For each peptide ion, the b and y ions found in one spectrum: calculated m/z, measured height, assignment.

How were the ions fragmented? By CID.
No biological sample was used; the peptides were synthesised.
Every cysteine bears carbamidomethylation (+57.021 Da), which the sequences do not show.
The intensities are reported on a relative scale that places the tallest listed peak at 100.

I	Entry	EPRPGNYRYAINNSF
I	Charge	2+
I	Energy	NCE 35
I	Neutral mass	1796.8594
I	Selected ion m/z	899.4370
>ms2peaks
367.161 / 1 (y3+), 383.204 / 1 (b3+)
480.257 / 1 (b4+), 481.204 / 1 (y4+)
485.746 / 1 (b8++), 537.278 / 1 (b5+)
567.278 / 1 (b9++), 594.288 / 1 (y5+)
631.302 / 1 (y10++), 651.321 / 1 (b6+)
659.339 / 1 (b11++), 665.325 / 1 (y6+)
708.339 / 1 (y12++), 716.360 / 1 (b12++)
773.381 / 1 (b13++), 786.389 / 2 (y13++)
814.384 / 1 (b7+), 816.898 / 1 (b14++)
828.389 / 1 (y7+), 834.916 / 100 (y14++)
970.485 / 1 (b8+), 984.490 / 1 (y8+)
1133.549 / 1 (b9+), 1147.553 / 1 (y9+)
1261.596 / 1 (y10+), 1415.670 / 1 (y12+)

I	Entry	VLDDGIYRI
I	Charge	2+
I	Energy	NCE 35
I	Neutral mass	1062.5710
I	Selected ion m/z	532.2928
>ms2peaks
213.160 / 24 (b2+), 288.203 / 11 (y2+)
311.190 / 1 (y5++), 328.187 / 10 (b3+)
426.217 / 1 (y7++), 443.214 / 13 (b4+)
451.266 / 37 (y3+), 466.745 / 40 (b8++)
482.759 / 7 (y8++), 500.235 / 7 (b5+)
564.350 / 6 (y4+), 613.319 / 14 (b6+)
621.372 / 19 (y5+), 736.399 / 22 (y6+)
776.383 / 5 (b7+), 851.426 / 100 (y7+)
932.484 / 7 (b8+), 964.510 / 5 (y8+)

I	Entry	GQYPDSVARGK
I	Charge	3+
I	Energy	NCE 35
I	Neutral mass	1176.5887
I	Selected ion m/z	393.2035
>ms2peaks
147.113 / 1 (y1+), 186.087 / 46 (b2+)
204.134 / 1 (y2+), 216.140 / 1 (y4++)
265.674 / 1 (y5++), 309.190 / 13 (y6++)
349.151 / 14 (b3+), 360.235 / 1 (y3+)
366.704 / 3 (y7++), 415.230 / 100 (y8++)
431.272 / 3 (y4+), 446.203 / 1 (b4+)
487.738 / 5 (b9++), 516.249 / 1 (b10++)
530.341 / 1 (y5+), 561.230 / 1 (b5+)
617.373 / 2 (y6+), 648.262 / 1 (b6+)
732.400 / 1 (y7+), 747.331 / 1 (b7+)
829.453 / 1 (y8+)

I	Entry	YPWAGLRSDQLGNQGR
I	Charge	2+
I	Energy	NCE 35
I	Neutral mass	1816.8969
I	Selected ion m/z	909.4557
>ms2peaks
261.123 / 1 (b2+), 360.199 / 1 (y3+)
444.220 / 2 (y8++), 447.203 / 4 (b3+)
466.243 / 1 (b8++), 474.242 / 2 (y4+)
518.240 / 3 (b4+), 531.263 / 5 (y5+)
575.261 / 2 (b5+), 622.329 / 3 (y11++)
644.328 / 5 (b11++), 644.347 / 5 (y6+)
650.839 / 4 (y12++), 672.838 / 2 (b12++)
686.358 / 10 (y13++), 688.345 / 5 (b6+)
729.860 / 6 (b13++), 772.406 / 82 (y7+)
779.398 / 21 (y14++), 827.924 / 8 (y15++)
844.446 / 17 (b7+), 887.433 / 29 (y8+)
931.478 / 4 (b8+), 974.465 / 19 (y9+)
1046.505 / 100 (b9+), 1130.566 / 2 (y10+)
1174.564 / 6 (b10+), 1243.650 / 1 (y11+)
1287.648 / 5 (b11+), 1300.672 / 3 (y12+)
1344.670 / 3 (b12+), 1371.709 / 1 (y13+)
1458.712 / 4 (b13+), 1557.788 / 2 (y14+)
1586.771 / 2 (b14+), 1643.792 / 8 (b15+)
1654.841 / 1 (y15+)

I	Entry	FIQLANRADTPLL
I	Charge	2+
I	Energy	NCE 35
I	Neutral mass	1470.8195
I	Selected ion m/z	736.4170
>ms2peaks
245.186 / 2 (y2+), 261.160 / 1 (b2+)
342.239 / 42 (y3+), 389.218 / 4 (b3+)
393.229 / 1 (y7++), 422.245 / 1 (b7++)
443.286 / 15 (y4+), 502.302 / 2 (b4+)
515.277 / 1 (b9++), 542.311 / 1 (y10++)
558.313 / 2 (y5+), 565.801 / 3 (b10++)
573.340 / 4 (b5+), 606.341 / 6 (y11++)
614.328 / 15 (b11++), 629.350 / 3 (y6+)
670.870 / 53 (b12++), 687.382 / 2 (b6+)
785.452 / 2 (y7+), 843.484 / 6 (b7+)
899.495 / 7 (y8+), 914.521 / 8 (b8+)
970.532 / 6 (y9+), 1029.548 / 26 (b9+)
1083.616 / 4 (y10+), 1130.595 / 100 (b10+)
1211.674 / 2 (y11+), 1227.648 / 1 (b11+)
1324.758 / 1 (y12+), 1340.732 / 1 (b12+)